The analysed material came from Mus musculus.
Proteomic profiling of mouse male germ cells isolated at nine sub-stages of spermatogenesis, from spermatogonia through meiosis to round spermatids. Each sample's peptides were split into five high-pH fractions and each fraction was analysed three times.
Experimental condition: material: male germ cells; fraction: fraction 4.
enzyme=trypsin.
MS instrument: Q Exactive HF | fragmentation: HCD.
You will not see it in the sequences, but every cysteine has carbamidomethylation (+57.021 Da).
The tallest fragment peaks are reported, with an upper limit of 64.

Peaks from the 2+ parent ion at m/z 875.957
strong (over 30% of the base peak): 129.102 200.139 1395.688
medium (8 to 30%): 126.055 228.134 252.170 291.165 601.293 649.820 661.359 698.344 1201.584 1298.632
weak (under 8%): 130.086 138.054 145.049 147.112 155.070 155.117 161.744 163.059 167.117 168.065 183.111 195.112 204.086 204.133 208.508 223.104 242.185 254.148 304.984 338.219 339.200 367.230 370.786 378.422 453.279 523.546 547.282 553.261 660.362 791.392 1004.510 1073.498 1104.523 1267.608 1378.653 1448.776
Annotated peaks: 147.112: y1 +K | 204.133: y2 +G | 291.165: y3 +S | 791.392: y7 | 1104.523: y10 +PES | 1201.584: y11 +P | 601.293: y11^2+ | 1298.632: y12 +P | 649.820: y12^2+ | 1395.688: y13 +P | 698.344: y13^2+ | 228.134: b2 +NL | 453.279: b4 +KP | 129.102: y1-H2O | 130.086: y1-NH3 | 1378.653: y13-NH3 | 338.219: b3-H2O | 339.200: b3-NH3 | 200.139: a2 | 167.117: int(PP-CO) | 195.112: int(PP) | 242.185: int(LK)
What it could be:
- NLKPPPPESWNTVSGK 99%
Chemical formula: C79H123N21O24 | Share of listed intensity explained: 80% | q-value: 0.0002 | Protein match: OTU domain-containing protein 4 (Otud4, B2RRE7) | Taxon: Mus musculus | Neutral mass: 1749.899 Da | Residues the ladder does not order: N1-L2, P7-S9, W10-V13